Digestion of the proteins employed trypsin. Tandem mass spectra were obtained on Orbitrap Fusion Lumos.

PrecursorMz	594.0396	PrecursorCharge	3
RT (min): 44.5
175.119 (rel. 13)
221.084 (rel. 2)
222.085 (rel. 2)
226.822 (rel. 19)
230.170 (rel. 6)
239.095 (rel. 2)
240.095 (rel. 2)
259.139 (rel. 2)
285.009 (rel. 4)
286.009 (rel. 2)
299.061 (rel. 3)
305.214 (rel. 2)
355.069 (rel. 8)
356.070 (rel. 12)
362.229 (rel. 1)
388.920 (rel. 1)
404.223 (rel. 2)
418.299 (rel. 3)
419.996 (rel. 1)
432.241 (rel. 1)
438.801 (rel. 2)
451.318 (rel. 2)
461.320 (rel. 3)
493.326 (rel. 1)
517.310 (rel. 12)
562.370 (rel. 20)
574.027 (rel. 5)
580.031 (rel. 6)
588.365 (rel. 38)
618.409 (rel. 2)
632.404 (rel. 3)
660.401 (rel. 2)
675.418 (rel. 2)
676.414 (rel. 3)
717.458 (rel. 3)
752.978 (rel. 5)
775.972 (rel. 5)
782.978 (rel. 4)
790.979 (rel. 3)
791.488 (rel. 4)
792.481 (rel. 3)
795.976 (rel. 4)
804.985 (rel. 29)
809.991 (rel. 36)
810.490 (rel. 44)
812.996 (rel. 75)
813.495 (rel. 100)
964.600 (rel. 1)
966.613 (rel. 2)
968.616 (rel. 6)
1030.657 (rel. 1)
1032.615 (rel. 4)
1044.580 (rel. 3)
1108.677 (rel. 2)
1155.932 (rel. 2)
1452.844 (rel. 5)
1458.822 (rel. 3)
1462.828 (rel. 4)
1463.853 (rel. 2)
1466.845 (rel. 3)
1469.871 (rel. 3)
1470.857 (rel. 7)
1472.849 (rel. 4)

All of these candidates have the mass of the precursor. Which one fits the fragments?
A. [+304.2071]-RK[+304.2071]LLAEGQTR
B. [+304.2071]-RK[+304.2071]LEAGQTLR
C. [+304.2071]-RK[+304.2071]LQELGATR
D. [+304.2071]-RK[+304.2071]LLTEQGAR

(C)

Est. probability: 99%
Annotation: 175.119 = y1, 404.223 = y4, 517.310 = y5, 660.401 = y9++, 461.320 = b1, 632.404 = b5++, 717.458 = b7++, 752.978 = b8++, 259.139 = y2-NH3, 438.801 = b2-NH3++, 588.365 = p-NH3+++, 305.214 = intact tag